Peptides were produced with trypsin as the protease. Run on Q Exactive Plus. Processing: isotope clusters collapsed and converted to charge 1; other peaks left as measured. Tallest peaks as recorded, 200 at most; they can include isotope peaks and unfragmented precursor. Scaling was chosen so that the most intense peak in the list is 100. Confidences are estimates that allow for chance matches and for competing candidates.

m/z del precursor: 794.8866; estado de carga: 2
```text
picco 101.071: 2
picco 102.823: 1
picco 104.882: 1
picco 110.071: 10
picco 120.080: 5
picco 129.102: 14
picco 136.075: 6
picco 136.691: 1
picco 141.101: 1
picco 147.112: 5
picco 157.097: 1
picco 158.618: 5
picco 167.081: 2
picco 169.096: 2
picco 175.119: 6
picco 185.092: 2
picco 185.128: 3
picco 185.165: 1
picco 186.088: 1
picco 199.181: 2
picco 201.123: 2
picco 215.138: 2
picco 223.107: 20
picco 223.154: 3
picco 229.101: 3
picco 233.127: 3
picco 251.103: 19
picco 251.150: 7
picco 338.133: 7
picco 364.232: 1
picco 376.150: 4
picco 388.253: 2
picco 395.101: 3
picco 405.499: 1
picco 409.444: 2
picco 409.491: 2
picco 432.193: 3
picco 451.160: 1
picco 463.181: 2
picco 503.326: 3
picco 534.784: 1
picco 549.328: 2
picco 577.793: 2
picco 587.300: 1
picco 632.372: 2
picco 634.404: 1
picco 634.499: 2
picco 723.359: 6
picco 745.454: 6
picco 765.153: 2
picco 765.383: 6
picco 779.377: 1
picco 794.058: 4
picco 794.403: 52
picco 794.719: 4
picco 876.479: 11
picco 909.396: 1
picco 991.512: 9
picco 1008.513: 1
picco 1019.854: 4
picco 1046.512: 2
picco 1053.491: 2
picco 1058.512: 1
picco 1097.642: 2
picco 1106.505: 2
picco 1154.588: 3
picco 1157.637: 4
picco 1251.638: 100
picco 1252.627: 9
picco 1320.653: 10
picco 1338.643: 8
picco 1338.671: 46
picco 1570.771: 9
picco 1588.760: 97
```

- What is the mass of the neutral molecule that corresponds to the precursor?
  Mass (neutral) 1587.759 Da, computed as (m/z − 1.00728) × 2.

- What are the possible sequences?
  {"SYSPYDMLESIRK": "secure, 99%"}

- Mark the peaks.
  1251.638 -> y10; 1588.760 -> prec; 1338.671 -> y11; 223.107 -> a2; 251.103 -> b2; 129.102 -> y1-H2O; 876.479 -> y7; 1320.653 -> y11-H2O; 991.512 -> y8; 338.133 -> b3; 745.454 -> y6; 136.075 -> Imm-Y; 147.112 -> y1; 376.150 -> int(PYD); 503.326 -> y4; 1154.588 -> y9; 201.123 -> int(SI); 632.372 -> y5; 185.092 -> int(SP); 577.793 -> y9²⁺; 463.181 -> int(SPYD); 167.081 -> int(SP-H2O); 157.097 -> int(SP-CO); 364.232 -> y6-H2O²⁺

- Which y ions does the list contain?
  y1, y4, y5, y6, y7, y8, y9, y10 and y11.